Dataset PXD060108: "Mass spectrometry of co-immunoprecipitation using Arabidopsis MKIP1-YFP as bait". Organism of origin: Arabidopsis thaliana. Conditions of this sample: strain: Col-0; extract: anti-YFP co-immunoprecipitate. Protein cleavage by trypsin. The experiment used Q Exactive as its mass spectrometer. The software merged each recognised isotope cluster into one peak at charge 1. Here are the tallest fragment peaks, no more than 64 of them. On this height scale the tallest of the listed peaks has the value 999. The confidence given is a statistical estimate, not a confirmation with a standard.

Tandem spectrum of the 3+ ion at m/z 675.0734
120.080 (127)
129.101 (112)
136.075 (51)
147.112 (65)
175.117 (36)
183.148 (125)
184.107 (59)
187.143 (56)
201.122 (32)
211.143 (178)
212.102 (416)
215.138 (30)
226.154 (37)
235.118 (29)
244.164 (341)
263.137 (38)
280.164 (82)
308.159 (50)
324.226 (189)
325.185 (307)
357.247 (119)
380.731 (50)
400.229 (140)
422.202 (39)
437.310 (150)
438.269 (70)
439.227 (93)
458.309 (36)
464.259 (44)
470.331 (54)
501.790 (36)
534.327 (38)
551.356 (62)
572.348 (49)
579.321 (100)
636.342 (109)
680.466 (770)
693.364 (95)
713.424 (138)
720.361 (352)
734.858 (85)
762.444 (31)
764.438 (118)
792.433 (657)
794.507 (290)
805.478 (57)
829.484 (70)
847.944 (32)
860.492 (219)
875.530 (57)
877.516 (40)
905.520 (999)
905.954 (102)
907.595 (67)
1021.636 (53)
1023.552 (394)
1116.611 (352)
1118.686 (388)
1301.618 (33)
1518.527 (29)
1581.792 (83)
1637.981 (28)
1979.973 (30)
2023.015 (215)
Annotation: 129.101 is a2, 147.112 is y1, 183.148 is int LP-28, 184.107 is int PN-28, 187.143 is int TI-28, 201.122 is int VT, 211.143 is int LP, 212.102 is int PN, 215.138 is int TI, 226.154 is y2-18, 244.164 is y2, 324.226 is int PIL, 325.185 is int LPN, 357.247 is y3, 437.310 is int PILL, 438.269 is int LPNI, 439.227 is int PNIN, 470.331 is y4, 501.790 is b11(2+), 579.321 is b6, 636.342 is b7, 680.466 is y6, 693.364 is b8, 764.438 is a9, 792.433 is b9, 794.507 is y7, 877.516 is a10, 905.520 is b10, 907.595 is y8, 1021.636 is y9, 1116.611 is b12, 1118.686 is y10
Call: GVTIAHGGVLPNINPILLPK
How sure: 98%
Modified residues: none
Molecular formula: C94H159N25O24
Matched intensity: 70%
Backbone bonds with an ion: 13 of 19
Observed mass: 2022.198 Da